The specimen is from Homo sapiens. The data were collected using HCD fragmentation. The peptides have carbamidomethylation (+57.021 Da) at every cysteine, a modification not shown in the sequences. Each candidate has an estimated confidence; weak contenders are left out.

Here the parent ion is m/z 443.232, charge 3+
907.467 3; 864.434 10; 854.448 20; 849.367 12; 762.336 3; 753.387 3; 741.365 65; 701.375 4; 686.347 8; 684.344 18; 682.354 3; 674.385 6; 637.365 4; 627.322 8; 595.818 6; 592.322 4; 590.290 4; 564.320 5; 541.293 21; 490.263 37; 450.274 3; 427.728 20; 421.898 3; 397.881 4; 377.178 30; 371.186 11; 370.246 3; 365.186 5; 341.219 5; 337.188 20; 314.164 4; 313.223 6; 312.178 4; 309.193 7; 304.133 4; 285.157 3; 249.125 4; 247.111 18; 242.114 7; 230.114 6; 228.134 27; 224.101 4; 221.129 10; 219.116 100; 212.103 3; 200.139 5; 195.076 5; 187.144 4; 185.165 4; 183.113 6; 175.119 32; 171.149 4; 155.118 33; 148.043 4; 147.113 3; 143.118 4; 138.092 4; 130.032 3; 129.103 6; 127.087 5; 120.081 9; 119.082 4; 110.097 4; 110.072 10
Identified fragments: 175.12 y1 +R; 377.18 y3 +SD; 490.26 y4 +L; 627.32 y5 +H; 314.16 y5 2+; 684.34 y6 +G; 741.37 y7 +G; 371.19 y7 2+; 854.45 y8 +L; 427.73 y8 2+; 541.29 y11 2+ +GGI; 247.11 b2 +M[Oxidation]V; 304.13 b3 +G; 183.11 b2-CH4SO; 637.37 b8-CH4SO; 219.12 a2; 421.90 precursor-CH4SO 3+; 228.13 internal GGI; 341.22 internal GGIL; 110.07 imm. H
Peptide candidates:
1. M[Oxidation]VGGILGGHLSDR (secure, 99%)
Modified residues: oxidation on M1
Monoisotopic mass: 1326.6714 Da
Protein: Organic anion transporter 7 (SLC22A9, Q8IVM8)
Position in protein: 157-169
Measured neutral mass: 1326.674 Da